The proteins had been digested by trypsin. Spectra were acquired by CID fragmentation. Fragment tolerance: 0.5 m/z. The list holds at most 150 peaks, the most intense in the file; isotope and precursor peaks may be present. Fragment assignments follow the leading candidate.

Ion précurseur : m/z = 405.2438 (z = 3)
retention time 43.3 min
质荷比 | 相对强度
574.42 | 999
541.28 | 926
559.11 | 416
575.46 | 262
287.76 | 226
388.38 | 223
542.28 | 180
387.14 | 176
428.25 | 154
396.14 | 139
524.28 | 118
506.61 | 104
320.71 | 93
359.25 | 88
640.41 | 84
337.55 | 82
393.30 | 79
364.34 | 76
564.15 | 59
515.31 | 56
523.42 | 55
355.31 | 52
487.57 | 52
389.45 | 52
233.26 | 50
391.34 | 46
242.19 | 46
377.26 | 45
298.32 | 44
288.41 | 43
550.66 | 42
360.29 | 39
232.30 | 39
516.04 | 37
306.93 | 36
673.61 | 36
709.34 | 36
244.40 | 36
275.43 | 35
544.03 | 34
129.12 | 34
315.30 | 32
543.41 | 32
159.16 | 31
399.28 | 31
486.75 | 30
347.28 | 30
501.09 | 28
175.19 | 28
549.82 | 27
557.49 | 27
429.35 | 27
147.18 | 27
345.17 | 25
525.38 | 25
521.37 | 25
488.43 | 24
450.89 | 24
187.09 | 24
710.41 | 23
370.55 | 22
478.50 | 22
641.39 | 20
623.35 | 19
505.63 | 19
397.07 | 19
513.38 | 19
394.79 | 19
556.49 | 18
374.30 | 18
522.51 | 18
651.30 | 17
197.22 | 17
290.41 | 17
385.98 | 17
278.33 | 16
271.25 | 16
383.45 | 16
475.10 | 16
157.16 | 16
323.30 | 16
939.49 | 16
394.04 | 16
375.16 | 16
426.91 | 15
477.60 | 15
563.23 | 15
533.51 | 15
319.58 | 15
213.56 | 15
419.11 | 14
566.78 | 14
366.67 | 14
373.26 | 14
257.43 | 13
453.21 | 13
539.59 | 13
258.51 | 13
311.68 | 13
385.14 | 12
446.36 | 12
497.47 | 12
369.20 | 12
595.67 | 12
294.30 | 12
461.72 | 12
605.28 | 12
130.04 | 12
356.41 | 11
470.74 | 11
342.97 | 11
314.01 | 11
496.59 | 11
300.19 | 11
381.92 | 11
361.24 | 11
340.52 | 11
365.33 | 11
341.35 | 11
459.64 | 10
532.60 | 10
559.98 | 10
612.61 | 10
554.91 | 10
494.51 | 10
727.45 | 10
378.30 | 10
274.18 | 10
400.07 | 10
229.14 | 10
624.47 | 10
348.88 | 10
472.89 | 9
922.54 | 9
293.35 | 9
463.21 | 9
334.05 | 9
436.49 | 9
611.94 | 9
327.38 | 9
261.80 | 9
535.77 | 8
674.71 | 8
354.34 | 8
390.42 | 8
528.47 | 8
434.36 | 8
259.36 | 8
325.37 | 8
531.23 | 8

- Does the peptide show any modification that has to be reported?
  No, none.

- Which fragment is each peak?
  147.18 [y1]; 388.38 [y3]; 487.57 [y4]; 574.42 [y5]; 287.76 [y5++]; 673.61 [y6]; 337.55 [y6++]; 450.89 [y8++]; 559.11 [y10++]; 428.25 [b4]; 541.28 [b5]; 640.41 [b6]; 320.71 [b6++]; 364.34 [b7++]; 506.61 [y9-H2O++]; 524.28 [b5-NH3]; 389.45 [y3 M+1]; 429.35 [b4 M+1]; 542.28 [b5 M+1]; 575.46 [y5 M+1]; 641.39 [b6 M+1]; 674.71 [y6 M+1]

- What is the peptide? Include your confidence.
  PSENLVSVLKK
Conf.: firm
Other possibilities: -

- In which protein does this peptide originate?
  Dolichyl-diphosphooligosaccharide--protein glycosyltransferase subunit DAD1 (A0A8W8K2R5), residues 15 to 25 (other genes whose proteins hold it: 2).

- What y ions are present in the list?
  y1, y3, y4, y5, y6, y8 and y10.

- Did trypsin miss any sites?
  Yes, 1: after K10.